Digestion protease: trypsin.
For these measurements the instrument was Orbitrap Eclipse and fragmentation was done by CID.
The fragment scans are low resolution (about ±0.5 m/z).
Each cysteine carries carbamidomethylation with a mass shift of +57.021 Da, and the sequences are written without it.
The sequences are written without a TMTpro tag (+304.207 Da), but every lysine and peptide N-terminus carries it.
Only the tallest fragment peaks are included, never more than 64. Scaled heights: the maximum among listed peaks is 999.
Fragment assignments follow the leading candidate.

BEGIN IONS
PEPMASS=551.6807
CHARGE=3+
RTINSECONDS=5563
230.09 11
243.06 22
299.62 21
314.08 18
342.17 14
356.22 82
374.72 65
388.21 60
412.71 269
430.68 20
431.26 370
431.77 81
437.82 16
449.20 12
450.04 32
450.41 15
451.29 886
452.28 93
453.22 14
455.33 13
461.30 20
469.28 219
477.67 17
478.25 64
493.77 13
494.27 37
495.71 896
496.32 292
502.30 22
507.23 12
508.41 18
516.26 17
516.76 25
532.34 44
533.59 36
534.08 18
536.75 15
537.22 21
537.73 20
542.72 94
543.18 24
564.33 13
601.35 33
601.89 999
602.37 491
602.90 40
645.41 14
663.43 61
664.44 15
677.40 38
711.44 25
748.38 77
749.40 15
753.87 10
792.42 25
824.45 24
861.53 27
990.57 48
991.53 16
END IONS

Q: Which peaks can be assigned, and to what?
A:
mz,ion
374.72,b5²⁺
431.26,b6²⁺
451.29,y1
452.28,y1 isotope
495.71,b7²⁺
532.34,y2-H2O
601.89,b9²⁺
663.43,y3
664.44,y3 isotope
677.40,b4
748.38,b5
749.40,b5 isotope
792.42,y4
861.53,b6
990.57,b7
991.53,b7 isotope

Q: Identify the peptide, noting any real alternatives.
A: GAMIAIELVK - 0.99

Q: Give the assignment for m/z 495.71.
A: The peak at m/z 495.71 belongs to b7²⁺, i.e. the first 7 residues (GAMIAIE), charge 2+.

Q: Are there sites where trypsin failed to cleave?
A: Zero missed sites.

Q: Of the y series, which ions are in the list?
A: y1, y3 and y4.

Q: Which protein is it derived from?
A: (S)-3-amino-2-methylpropionate transaminase (gabT, A0ABY3WGA2), residues 372 to 381 (not unique: other genes encoding it, 1).